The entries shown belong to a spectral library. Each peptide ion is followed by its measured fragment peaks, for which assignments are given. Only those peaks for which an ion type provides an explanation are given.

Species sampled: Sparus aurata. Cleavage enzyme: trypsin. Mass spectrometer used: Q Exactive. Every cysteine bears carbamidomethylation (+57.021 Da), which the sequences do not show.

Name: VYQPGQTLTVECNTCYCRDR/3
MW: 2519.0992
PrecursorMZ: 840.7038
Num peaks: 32
175.1182 14 y1
186.0867 3 int. GQ
201.1223 2 int. TV
215.1378 3 int. TL
216.0968 2 int. NT
226.1174 2 int. QP
235.1428 27 a2
263.1378 12 b2
283.1386 10 int. QPG
292.1273 12 int. YQ
384.1859 2 int. PGQT
391.1956 7 b3
589.2502 2 y4-NH3
652.7466 4 y9^2
710.6394 3 y17^3
710.9749 6 y17^3 M+1
717.2668 4 y10^2
766.8020 4 y11^2
817.3240 16 y12^2
873.8682 10 y13^2
915.8801 2 y14-NH3^2
924.3896 9 y14^2
924.8907 16 y14^2 M+1
988.4186 3 y15^2
1016.9288 13 y16^2
1056.4554 5 y17-H2O^2
1056.9476 11 y17-NH3^2
1065.4553 100 y17^2
1120.4773 2 y18-H2O^2
1120.9696 8 y18-NH3^2
1129.4856 3 y18^2
1416.5128 3 y10-NH3
P(correct): 99%